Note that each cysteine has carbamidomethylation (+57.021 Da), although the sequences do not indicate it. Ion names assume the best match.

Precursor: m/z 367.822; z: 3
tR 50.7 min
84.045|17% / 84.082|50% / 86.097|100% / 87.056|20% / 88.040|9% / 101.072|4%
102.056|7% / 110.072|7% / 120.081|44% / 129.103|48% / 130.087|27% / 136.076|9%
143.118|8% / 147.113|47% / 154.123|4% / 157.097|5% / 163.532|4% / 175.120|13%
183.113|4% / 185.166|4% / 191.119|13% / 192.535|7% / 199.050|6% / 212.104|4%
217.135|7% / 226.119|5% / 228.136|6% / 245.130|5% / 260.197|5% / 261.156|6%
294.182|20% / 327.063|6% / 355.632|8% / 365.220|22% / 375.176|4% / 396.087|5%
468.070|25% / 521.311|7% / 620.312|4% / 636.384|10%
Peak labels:
y1 +K	147.11
y2 +F	294.18
y3 +A	365.22
y3++	183.11
y5 +GV	521.31
y5++	261.16
b4	468.07
y1-H2O	129.10
y1-NH3	130.09
a1	87.06
int GV	157.10
int GVA	228.14
immonium Q-NH3	84.05
immonium K-NH3	84.08
immonium L/I	86.10
immonium Q	101.07
immonium F	120.08
Possible sequences:
1. NGQDLGVAFK with an iron(III) ion in place of three protons (+52.911 Da) (unlocalised) [90%]
From protein: Heterogeneous nuclear ribonucleoprotein U (HNRNPU, Q00839)
Location: 424-433
Organism: Homo sapiens
Precursor neutral mass: 1100.444 Da

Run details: Species: Homo sapiens. Conditions of this sample: time: 7 h; method: label-free. Protein cleavage by trypsin. Fragmentation mode: HCD.